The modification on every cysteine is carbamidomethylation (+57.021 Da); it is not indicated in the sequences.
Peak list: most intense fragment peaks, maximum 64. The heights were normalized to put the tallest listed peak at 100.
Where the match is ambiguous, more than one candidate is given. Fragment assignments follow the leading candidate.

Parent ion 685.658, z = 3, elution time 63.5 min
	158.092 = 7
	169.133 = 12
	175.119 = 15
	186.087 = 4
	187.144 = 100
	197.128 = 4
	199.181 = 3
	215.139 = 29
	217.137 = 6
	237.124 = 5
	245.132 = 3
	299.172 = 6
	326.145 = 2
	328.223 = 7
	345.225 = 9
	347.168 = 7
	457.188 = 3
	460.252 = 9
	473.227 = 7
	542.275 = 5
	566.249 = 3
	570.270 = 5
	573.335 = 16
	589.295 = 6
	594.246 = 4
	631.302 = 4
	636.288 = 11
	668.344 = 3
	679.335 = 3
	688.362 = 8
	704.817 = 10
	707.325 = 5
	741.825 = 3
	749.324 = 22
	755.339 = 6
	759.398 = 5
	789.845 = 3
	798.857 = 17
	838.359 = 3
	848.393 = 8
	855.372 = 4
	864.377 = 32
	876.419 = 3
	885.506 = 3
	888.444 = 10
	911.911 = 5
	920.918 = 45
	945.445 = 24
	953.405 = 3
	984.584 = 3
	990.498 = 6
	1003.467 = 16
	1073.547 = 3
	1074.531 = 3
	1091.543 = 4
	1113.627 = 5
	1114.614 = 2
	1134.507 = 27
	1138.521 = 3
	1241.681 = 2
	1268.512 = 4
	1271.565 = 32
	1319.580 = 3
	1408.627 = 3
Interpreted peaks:
y(1)-NH3	158.092
y(1)	175.119
a(2)	187.144
b(2)-H2O	197.128
b(2)	215.139
internal IM-CO	217.137
internal IM	245.132
internal STH	326.145
b(3)	328.223
y(3)	347.168
internal MSTH	457.188
y(4)	460.252
y(5)	573.335
y(11)^2	636.288
y(6)	688.362
y(12)^2	704.817
b(13)^2	741.825
y(13)^2	755.339
y(7)	759.398
y(14)-H2O^2	789.845
y(14)^2	798.857
y(15)-H2O^2	855.372
y(15)^2	864.377
y(8)	888.444
y(16)-H2O^2	911.911
y(16)^2	920.918
y(9)	1003.467
y(10)	1134.507
y(11)	1271.565
y(12)	1408.627
Sequences that fit:
* TIIMSTHHMDEADLLGDR, probability 0.99
Modified residues: none; Calculated mass: 2053.9561 Da; Share of listed intensity explained: 71%; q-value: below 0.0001; Protein match: Retinal-specific phospholipid-transporting ATPase ABCA4 (ABCA4, P78363); Protein positions: 1112-1129; Taxon: Homo sapiens; Measured neutral mass: 2053.952 Da; Residues whose order the peaks leave open: T1-I2, G16-D17
Likely co-fragmented peptide: NALVSHLDGTTPVCEDIGR (3+), giving b(2) 186.087, b(3) 299.172, y(3) 345.225, y(5) 589.295, y(6) 749.324, y(7) 848.393, y(8) 945.445, y(12) 1319.580

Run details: The material is from Homo sapiens. Proteins were proteolysed with trypsin. Instrument for these spectra: Orbitrap Fusion Lumos.